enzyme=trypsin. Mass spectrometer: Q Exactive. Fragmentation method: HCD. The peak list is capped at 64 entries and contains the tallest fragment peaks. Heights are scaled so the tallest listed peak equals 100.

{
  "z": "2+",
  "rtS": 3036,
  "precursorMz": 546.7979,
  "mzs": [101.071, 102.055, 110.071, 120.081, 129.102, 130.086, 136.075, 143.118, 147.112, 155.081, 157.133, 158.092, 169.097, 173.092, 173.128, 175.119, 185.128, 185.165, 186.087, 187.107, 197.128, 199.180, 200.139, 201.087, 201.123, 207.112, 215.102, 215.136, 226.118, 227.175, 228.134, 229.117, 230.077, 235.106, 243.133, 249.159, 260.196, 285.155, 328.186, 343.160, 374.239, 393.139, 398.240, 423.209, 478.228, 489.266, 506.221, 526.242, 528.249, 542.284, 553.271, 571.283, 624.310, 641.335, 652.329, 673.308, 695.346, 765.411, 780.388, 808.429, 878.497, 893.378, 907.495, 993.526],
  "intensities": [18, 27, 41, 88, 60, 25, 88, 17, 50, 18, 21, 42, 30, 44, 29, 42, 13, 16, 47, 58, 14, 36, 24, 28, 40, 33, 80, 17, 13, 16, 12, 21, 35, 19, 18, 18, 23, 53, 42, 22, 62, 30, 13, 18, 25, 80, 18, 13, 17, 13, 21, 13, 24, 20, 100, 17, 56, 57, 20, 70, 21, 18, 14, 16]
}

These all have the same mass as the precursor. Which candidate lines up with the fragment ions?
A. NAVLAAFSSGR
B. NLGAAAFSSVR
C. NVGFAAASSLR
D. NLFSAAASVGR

Option A, NAVLAAFSSGR.

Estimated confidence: 90%
Fragment annotation: 120.081 -> imm. F | 808.429 -> y8 | 695.346 -> y7 | 285.155 -> b3 | 186.087 -> b2 | 158.092 -> a2 | 175.119 -> y1 | 624.310 -> y6 | 553.271 -> y5 | 907.495 -> y9 | 398.240 -> b4